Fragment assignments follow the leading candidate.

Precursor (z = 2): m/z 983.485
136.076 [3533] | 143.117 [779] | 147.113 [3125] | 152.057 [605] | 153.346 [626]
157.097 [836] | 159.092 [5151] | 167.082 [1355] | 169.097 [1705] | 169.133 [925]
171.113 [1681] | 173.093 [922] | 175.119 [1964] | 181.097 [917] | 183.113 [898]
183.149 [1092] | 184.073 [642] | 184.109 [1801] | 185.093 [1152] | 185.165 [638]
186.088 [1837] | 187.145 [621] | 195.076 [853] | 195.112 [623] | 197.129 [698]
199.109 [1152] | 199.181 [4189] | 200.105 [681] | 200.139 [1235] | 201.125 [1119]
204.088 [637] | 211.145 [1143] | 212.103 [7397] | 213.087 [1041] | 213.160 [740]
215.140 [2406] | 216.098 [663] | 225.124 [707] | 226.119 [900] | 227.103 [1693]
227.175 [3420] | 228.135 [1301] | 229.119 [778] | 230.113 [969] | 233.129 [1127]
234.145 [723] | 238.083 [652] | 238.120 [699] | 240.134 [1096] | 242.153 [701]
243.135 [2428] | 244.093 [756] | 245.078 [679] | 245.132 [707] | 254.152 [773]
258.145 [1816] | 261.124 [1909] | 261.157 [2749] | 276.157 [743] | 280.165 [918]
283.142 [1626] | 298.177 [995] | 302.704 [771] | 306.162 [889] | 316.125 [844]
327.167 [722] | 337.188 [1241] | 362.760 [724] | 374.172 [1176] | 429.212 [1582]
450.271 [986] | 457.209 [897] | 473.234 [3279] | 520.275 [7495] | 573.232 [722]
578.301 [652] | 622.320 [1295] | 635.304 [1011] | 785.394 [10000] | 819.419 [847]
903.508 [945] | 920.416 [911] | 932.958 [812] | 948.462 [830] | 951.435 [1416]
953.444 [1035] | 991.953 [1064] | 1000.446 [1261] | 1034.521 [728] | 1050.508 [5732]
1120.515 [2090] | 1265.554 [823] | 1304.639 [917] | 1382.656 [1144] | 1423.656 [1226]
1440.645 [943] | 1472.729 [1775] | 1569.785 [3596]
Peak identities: [(147.11, "y1 +K"), (276.16, "y2 +E"), (520.28, "y4 +PF"), (635.30, "y5 +D"), (819.42, "y7 +AL"), (948.46, "y8 +E"), (1120.52, "y10 +GD"), (1304.64, "y12 +AL"), (1472.73, "y14 +PA"), (1569.79, "y15 +P"), (785.39, "y15(2+)"), (186.09, "b2 +AN"), (283.14, "b3 +P"), (258.15, "y2-H2O"), (240.13, "int(PAA)"), (242.15, "int(ALG)"), (337.19, "int(PPAA)"), (374.17, "int(PFE)"), (450.27, "int(PPAAL)")]
Best hit: ANPNPPAALGDEALDPFEK, 99%
Mods: none; Formula: C87H132N22O30; Theoretical neutral mass: 1964.9480 Da; Organism: Caenorhabditis elegans; Residues whose order the peaks leave open: A1-N2, P6-A7, A8-L9, G10-D11, A13-L14, P16-F17

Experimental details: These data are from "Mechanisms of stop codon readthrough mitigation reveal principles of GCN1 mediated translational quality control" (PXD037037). Organisms in this study: Caenorhabditis elegans and Homo sapiens. For digestion, trypsin was used. Peptides were fragmented with HCD and the spectra were recorded on Q Exactive HF.